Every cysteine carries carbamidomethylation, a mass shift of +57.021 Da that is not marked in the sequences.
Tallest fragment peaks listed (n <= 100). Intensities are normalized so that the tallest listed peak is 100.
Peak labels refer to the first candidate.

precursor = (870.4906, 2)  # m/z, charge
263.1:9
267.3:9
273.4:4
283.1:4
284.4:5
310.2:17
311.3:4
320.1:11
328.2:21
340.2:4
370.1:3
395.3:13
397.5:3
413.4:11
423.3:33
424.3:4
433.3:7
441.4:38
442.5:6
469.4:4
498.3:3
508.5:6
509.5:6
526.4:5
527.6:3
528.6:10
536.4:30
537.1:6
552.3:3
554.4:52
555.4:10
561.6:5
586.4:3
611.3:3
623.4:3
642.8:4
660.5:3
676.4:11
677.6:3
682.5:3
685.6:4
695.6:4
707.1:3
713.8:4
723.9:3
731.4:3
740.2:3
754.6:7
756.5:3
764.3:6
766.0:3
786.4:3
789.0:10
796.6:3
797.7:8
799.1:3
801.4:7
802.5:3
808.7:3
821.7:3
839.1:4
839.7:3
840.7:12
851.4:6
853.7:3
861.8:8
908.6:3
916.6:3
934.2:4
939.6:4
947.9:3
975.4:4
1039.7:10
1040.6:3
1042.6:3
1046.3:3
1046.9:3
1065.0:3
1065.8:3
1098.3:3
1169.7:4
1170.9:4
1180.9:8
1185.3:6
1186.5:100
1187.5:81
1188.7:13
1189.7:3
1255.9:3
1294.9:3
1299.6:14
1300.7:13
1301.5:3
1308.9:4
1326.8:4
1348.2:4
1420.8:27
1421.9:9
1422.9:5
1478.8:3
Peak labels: y2 = 263.1 | y3 = 320.1 | y4 = 433.3 | y6 = 676.4 | y7²⁺ = 395.3 | y8 = 975.4 | y10 = 1186.5 | y11 = 1299.6 | b3 = 328.2 | b4 = 441.4 | b5 = 554.4 | b12 = 1420.8 | b3-H2O = 310.2 | b4-H2O = 423.3 | b5-H2O = 536.4 | a4 = 413.4 | a5 = 526.4 | a6 = 623.4 | prec-H2O²⁺ = 861.8 | b4 M+1 = 442.5 | b5 M+1 = 555.4 | y10 M+1 = 1187.5 | y11 M+1 = 1300.7 | b12 M+1 = 1421.9
Putative peptide: LITLLPNWIDKLGDE (confidence 0.99)
Modified residues: none
Precursor error: +9.3 ppm
Intensity explained: 61%
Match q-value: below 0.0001
Species: Escherichia coli
Precursor neutral mass: 1738.967 Da

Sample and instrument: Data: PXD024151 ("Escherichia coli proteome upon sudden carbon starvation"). Species sampled: Escherichia coli. The study compares the proteome of Escherichia coli in exponential growth in LB with cells that were suddenly shifted to carbon-free M9 salts for 4 hours. Each condition has two biological replicates, analysed label-free. Experimental condition: material: cells. The peptides come from proteins digested with trypsin. Instrument = LTQ Orbitrap Elite; fragmentation = CID. MS2 resolution: low (0.5 m/z tolerance).